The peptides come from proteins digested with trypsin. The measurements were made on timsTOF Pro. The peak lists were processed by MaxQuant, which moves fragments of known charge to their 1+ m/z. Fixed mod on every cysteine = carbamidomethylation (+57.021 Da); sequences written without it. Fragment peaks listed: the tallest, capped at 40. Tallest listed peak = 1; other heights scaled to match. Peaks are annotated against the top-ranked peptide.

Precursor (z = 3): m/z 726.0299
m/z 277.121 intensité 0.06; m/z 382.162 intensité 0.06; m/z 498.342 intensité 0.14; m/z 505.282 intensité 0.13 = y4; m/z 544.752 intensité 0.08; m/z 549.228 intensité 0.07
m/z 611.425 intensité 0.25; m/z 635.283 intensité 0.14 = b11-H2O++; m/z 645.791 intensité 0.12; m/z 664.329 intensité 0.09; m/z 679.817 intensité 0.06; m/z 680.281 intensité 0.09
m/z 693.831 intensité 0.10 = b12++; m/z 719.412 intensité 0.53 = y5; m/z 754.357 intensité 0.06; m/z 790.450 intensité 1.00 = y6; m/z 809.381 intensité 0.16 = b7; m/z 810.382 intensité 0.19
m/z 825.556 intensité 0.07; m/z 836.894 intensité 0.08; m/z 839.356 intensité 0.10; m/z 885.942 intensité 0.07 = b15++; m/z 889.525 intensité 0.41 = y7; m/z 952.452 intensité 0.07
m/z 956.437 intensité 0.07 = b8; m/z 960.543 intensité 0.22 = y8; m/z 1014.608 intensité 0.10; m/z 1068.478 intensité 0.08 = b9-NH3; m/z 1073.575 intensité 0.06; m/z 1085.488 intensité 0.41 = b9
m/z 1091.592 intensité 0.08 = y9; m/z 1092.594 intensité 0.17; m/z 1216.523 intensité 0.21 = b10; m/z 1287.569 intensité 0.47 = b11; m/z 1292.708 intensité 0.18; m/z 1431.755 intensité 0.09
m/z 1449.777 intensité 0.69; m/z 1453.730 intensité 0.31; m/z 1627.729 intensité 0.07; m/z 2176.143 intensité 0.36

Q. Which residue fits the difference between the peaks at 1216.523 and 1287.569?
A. Gap: 71.046 | Match: alanine (A) | Residue mass: 71.037

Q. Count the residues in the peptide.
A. The peptide has 18 residues.

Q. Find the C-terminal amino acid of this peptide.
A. Lysine, i.e. K.

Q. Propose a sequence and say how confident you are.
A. VHVTQEDFEMAVAK[+86.0368]VMQK
Probability correct: 90%
Competing matches: none found